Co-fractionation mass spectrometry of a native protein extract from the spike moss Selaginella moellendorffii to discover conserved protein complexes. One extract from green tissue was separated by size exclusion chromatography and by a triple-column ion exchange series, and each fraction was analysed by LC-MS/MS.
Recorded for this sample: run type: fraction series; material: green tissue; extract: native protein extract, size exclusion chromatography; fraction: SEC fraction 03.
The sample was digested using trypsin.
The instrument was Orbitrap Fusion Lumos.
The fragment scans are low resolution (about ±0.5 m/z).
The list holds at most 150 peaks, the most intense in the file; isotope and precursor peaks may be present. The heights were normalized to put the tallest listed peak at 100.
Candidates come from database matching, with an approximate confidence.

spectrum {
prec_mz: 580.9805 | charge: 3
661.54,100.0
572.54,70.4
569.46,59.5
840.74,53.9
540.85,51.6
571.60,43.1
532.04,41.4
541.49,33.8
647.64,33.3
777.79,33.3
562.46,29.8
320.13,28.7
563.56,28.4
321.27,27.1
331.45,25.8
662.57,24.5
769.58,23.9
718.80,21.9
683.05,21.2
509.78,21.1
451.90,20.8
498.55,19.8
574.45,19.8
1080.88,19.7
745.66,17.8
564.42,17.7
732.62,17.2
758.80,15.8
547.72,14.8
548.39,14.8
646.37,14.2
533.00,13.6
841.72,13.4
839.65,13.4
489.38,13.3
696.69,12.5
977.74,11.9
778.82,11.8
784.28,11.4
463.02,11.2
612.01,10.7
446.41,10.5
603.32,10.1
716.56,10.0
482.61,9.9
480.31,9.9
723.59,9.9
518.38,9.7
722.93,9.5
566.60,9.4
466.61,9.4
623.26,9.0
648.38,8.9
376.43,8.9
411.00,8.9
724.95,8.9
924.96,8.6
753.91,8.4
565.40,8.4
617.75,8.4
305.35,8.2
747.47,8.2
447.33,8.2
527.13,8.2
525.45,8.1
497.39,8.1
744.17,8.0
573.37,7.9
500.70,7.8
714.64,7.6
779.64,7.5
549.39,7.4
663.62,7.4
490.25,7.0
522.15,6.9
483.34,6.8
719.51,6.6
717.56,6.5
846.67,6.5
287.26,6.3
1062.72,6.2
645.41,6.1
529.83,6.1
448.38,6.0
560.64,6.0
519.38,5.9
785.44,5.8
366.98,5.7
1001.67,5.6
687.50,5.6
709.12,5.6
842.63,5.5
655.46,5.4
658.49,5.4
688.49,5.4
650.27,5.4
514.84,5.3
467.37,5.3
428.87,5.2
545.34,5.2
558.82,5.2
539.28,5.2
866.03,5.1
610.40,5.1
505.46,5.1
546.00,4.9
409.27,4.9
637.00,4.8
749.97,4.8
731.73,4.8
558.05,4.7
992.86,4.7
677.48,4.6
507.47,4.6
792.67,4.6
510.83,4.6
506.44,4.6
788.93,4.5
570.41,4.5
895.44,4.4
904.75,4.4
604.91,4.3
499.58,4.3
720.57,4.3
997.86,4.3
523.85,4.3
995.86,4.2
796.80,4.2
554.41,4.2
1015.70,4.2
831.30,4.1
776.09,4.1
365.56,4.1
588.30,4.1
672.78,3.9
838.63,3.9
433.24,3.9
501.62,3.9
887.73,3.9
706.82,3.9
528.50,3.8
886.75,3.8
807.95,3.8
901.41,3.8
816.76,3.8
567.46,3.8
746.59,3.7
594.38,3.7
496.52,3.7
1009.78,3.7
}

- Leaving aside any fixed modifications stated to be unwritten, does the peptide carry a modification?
  The answer is no.

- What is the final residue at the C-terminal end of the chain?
  R, that is, arginine.

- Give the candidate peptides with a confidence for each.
  QPVTALIDGNAPEFLR
Confidence in the match: 99%

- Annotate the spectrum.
  661.54 is y5+ | 509.78 is y9++ | 566.60 is y10++ | 497.39 is b5+ | 610.40 is b6+ | 723.59 is b7+ | 895.44 is b9+ | 540.85 is b11++ | 532.04 is b11-H2O++ | 662.57 is y5+ isotope

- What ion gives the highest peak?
  Peak m/z 661.54 -> y5+: the last 5 residues (PEFLR), charge 1+.

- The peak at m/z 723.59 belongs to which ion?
  That's b7+ at m/z 723.59, in other words the first 7 residues (QPVTALI), charge 1+.